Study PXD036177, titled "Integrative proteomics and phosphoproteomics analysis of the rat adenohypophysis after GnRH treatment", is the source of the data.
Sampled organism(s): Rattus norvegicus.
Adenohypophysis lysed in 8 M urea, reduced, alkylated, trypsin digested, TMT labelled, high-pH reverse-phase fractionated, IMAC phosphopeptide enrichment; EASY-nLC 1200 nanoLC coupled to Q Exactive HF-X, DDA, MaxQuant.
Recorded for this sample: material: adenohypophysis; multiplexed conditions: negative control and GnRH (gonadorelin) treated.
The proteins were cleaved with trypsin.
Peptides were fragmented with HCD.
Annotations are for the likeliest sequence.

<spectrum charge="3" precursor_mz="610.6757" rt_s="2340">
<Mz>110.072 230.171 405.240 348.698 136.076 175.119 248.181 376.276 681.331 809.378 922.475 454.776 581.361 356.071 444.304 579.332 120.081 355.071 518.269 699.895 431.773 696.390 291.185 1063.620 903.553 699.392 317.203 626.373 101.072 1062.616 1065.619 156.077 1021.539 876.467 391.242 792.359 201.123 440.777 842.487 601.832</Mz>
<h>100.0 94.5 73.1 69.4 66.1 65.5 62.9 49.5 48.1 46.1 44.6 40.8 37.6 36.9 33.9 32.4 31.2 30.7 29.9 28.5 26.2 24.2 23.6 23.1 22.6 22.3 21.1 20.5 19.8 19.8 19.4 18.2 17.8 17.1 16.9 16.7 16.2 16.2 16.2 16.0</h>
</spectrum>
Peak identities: immonium Q 101.072, immonium H 110.072, immonium Y 136.076, y1+ 175.119, tag ion 230.171, b3++ 291.185, b4++ 348.698, b5++ 405.240, b2+ 444.304, b6++ 454.776, y5+ 518.269, b3+ 581.361, y6+ 681.331, b4+ 696.390, y7-NH3+ 792.359, y8+ 922.475, y9+ 1021.539
Call: (+229.16)-TLHN(+0.98)LVIQYASQGR
Match confidence: firm
PTMs: a TMT 6/10/11-plex tag on the N-terminus and deamidation on N4 | Bond coverage: 8 of 13 | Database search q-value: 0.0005 | Measured neutral mass: 1829.005 Da